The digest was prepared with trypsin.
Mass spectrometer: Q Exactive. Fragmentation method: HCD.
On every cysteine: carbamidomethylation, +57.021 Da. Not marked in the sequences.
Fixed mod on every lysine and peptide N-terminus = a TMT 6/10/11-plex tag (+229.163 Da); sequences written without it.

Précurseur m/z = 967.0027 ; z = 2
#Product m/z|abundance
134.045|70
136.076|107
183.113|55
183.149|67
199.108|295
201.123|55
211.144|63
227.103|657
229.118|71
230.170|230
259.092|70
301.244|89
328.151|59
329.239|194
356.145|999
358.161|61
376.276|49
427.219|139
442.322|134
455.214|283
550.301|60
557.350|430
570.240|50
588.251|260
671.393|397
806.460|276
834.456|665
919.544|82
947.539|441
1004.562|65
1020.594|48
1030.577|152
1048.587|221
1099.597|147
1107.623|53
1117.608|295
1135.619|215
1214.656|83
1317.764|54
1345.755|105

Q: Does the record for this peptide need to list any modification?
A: None.

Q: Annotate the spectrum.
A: y1 +D at 134.045, y5 at 588.251, b1 +V at 329.239, b2 +L at 442.322, b3 +D at 557.350, b4 +N at 671.393, b5 +Y at 834.456, b6 +L at 947.539, b7 +T at 1048.587, b8 +S at 1135.619, b10 +PL at 1345.755, y5-H2O at 570.240, b7-H2O at 1030.577, b8-H2O at 1117.608, b9-H2O at 1214.656, a1 at 301.244, a5 at 806.460, a6 at 919.544, a7 at 1020.594, a8 at 1107.623, a10 at 1317.764, int(PL-CO) at 183.149, int(PE-CO) at 199.108, int(LD-CO) at 201.123, int(PL) at 211.144, int(PE) at 227.103, int(LD) at 229.118, int(EE) at 259.092, int(PEE) at 356.145, int(EEV) at 358.161, int(PEEV) at 455.214, imm(Y) at 136.076, cleaved tag at 230.170

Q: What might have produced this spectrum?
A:
* VLDNYLTSPLPEEVD, high

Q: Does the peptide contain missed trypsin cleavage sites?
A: Zero missed sites.

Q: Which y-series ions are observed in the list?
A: y1 and y5.